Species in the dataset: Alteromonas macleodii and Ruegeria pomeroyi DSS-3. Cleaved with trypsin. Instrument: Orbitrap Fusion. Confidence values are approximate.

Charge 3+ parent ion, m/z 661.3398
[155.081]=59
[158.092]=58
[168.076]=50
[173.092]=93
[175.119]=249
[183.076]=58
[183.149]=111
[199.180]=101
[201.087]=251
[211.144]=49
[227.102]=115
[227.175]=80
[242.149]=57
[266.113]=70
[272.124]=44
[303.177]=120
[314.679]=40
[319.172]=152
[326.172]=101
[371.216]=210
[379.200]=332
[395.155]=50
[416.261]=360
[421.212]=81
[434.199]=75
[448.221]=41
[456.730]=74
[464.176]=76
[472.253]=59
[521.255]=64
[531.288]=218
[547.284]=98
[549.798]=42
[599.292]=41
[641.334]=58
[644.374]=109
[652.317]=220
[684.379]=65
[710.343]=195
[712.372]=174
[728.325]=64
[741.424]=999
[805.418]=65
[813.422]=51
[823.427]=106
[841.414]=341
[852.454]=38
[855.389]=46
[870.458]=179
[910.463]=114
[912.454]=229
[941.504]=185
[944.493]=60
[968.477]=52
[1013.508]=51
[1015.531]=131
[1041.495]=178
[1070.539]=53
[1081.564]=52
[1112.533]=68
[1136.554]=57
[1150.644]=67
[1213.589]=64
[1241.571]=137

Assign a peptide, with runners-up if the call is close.
IARENGAEAEAEPLDLGAR
Match probability: 0.90

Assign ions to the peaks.
y1-NH3 158.092; int AE-CO 173.092; y1 175.119; int AE-H2O 183.076; int PL-CO 183.149; int AE 201.087; int PL 211.144; int EP 227.102; int LGA 242.149; int AEA 272.124; y3 303.177; int PLD 326.172; y7^2 371.216; y4 416.261; b8^2 421.212; b9-NH3^2 448.221; b9^2 456.730; b10^2 521.255; y5 531.288; b6 641.334; y6 644.374; a7 684.379; b7 712.372; y7 741.424; a8 813.422; b8 841.414; y8-H2O 852.454; b9 912.454; y9 941.504; b10 1041.495; y10 1070.539; b11 1112.533; b12 1241.571

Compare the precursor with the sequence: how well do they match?
The m/z should be 661.3361 in theory, so the error is +5.6 ppm.